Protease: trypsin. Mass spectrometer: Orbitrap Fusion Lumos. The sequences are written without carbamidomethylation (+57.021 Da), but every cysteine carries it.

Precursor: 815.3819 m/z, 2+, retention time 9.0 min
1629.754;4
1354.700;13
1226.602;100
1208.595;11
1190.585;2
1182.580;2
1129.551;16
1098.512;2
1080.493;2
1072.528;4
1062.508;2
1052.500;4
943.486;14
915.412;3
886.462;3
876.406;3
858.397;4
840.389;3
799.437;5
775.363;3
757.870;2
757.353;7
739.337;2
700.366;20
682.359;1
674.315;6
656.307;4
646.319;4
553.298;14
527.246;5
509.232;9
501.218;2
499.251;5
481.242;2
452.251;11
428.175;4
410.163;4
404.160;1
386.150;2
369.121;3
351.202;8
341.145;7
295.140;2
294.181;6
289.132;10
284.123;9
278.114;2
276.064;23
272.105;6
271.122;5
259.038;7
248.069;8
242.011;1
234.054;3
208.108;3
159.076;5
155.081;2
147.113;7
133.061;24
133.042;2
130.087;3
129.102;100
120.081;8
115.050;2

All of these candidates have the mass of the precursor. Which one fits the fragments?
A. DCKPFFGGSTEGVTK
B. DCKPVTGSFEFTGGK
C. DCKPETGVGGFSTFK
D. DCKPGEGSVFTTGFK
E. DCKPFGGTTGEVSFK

(D)
Matches (b and y ions) = 8 for A, 8 for B, 9 for C, 16 for D and 9 for E.

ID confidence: very strong
What each peak is: 147.113 = y1, 294.181 = y2, 351.202 = y3, 452.251 = y4, 553.298 = y5, 700.366 = y6, 799.437 = y7, 886.462 = y8, 943.486 = y9, 1072.528 = y10, 1129.551 = y11, 1226.602 = y12, 1354.700 = y13, 757.870 = y14++, 276.064 = b2, 404.160 = b3, 129.102 = y1-H2O, 130.087 = y1-NH3, 682.359 = y6-H2O, 1208.595 = y12-H2O, 386.150 = b3-H2O, 248.069 = a2, 1629.754 = precursor, 155.081 = PG internal, 159.076 = TG internal, 284.123 = PGE internal, 289.132 = CK internal, 341.145 = PGEG internal, 428.175 = PGEGS internal, 527.246 = PGEGSV internal, 120.081 = immonium F, 133.042 = immonium C(cam)